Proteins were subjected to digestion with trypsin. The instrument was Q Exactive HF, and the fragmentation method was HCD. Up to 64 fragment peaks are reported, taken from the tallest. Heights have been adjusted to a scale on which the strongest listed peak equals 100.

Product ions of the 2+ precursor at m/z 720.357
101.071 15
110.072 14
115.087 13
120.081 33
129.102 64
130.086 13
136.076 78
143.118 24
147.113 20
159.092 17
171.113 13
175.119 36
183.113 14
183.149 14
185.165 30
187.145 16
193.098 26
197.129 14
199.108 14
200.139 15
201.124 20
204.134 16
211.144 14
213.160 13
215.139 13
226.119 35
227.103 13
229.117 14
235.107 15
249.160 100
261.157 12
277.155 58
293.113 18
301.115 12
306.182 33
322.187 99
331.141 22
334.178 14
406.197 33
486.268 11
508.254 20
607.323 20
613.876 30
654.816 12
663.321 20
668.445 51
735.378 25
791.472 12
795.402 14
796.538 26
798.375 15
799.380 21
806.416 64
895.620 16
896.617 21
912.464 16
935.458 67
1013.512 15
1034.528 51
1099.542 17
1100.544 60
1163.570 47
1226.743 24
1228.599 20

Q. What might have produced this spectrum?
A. LYEVEAQVADFR
Posterior probability: 90%
Could also be: n/a

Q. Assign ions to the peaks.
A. Imm-Q (101.071), Imm-F (120.081), Imm-Y (136.076), VA-CO internal (143.118), VA internal (171.113), y1 (175.119), EV-CO internal (201.124), EV internal (229.117), a2 (249.160), b2 (277.155), YE internal (293.113), y2 (322.187), b3 (406.197), y4 (508.254), y5 (607.323), y11-H2O(2+) (654.816), y6 (735.378), y7 (806.416), y8 (935.458), y9 (1034.528), y10 (1163.570)

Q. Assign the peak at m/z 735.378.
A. The m/z 735.378 peak is y6, meaning the last 6 residues (QVADFR), charge 1+.

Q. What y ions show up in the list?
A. y1, y2, y4, y5, y6, y7, y8, y9 and y10.